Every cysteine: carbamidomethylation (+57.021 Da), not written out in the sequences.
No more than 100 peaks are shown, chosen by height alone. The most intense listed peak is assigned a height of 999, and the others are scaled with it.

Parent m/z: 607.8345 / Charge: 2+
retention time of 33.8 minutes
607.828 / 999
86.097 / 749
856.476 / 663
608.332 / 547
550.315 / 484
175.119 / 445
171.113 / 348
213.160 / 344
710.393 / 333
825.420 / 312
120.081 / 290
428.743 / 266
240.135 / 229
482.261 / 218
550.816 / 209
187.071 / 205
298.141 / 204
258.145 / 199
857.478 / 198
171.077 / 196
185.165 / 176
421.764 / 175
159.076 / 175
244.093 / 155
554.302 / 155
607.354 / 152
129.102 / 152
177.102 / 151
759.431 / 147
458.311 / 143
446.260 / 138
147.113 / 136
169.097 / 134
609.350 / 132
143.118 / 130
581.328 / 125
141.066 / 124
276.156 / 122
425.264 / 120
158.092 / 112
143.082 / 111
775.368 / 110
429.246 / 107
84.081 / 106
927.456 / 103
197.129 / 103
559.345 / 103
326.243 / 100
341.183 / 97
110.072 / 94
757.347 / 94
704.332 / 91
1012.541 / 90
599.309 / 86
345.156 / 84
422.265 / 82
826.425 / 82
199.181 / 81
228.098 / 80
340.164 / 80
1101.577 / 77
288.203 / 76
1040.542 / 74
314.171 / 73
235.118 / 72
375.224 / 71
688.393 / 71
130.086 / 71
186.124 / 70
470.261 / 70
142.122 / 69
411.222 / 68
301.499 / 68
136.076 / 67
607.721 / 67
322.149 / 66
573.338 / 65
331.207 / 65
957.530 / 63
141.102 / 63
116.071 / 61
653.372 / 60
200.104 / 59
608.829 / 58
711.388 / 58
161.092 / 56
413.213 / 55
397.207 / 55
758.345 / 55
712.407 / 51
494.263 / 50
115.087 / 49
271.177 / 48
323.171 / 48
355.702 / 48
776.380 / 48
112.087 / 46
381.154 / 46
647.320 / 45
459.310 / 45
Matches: {"LGSTPAEIAVEK": "99%"}
Calculated mass: 1213.6554 Da | Explained intensity: 34% | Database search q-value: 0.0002 | From protein: tetrahydrofolate synthase (OGH68_11900, A0ABY6I5K8) | Position in protein: 243-254 | Protein's organism: Streptomyces peucetius | Order not fixed by the main ion series: none
Interpreted peaks:
84.081 → imm(K-NH3)
86.097 → imm(L/I)
129.102 → y1-H2O
130.086 → y1-NH3
143.118 → a2
147.113 → y1
171.113 → b2
240.135 → b3-H2O
258.145 → b3
276.156 → y2
298.141 → int. PAE
314.171 → int. AEI
341.183 → b4-H2O
375.224 → y3
411.222 → int. PAEI
428.743 → y8^2
429.246 → y8^2+i
446.260 → y4
470.261 → y9-H2O^2
482.261 → int. PAEIA
559.345 → y5
581.328 → int. PAEIAV
688.393 → y6
759.431 → y7
856.476 → y8
857.478 → y8+i
957.530 → y9
1101.577 → y11
Looks chimeric with: ADGFDGVEHLR [z=2] - y1 175.119, b2 187.071, b3 244.093, y2 288.203, y3 425.264, y4 554.302, y5 653.372, y6 710.393, y7 825.420

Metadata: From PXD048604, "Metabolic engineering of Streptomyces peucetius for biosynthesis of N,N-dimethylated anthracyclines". Sampled organism(s): Streptomyces peucetius subsp. caesius. Protease used: trypsin. Which instrument and fragmentation? Q Exactive HF and HCD.